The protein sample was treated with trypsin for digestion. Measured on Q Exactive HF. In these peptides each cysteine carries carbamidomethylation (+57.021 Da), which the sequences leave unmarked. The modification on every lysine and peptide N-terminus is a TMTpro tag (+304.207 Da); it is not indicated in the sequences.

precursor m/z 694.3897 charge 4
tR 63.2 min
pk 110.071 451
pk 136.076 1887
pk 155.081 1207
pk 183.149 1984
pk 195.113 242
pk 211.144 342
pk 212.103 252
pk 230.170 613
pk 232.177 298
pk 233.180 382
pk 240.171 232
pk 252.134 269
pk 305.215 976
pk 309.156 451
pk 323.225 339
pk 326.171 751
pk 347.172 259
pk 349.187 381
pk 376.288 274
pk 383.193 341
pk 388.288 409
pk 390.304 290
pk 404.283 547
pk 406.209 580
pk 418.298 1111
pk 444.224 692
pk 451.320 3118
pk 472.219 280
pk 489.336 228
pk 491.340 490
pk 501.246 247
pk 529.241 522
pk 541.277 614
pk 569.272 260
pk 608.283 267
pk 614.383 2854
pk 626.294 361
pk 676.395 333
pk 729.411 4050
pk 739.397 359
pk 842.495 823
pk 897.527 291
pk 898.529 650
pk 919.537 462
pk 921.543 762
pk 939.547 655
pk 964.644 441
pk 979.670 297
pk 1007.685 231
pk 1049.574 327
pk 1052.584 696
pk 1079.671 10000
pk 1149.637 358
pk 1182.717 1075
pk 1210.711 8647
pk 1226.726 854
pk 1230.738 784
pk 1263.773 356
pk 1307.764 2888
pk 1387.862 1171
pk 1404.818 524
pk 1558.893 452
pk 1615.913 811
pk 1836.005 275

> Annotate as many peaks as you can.
451.32  y1 +K
614.38  y2 +Y
729.41  y3 +D
842.50  y4 +I
939.55  y5 +P
404.28  b1 +V
964.64  b3 +KQ
1079.67  b4 +D
1210.71  b5 +M
1307.76  b6 +P
1404.82  b7 +P
1558.89  b9 +PG
1615.91  b10 +G
1836.01  b12 +YG
921.54  y5-H2O
376.29  a1
1182.72  a5
155.08  internal PG
183.15  internal PI-CO
195.11  internal PP
211.14  internal PI
212.10  internal PGG
252.13  internal PPG
309.16  internal PPGG
326.17  internal PID
349.19  internal PPPG
383.19  internal GPID
406.21  internal PPPGG
472.22  internal PPGGY
529.24  internal PPGGYG
569.27  internal PPPGGY
676.40  internal KQD
136.08  Y immonium
305.22  tag ion

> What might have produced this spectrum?
1) VKQDMPPPGGYGPIDYK (0.99)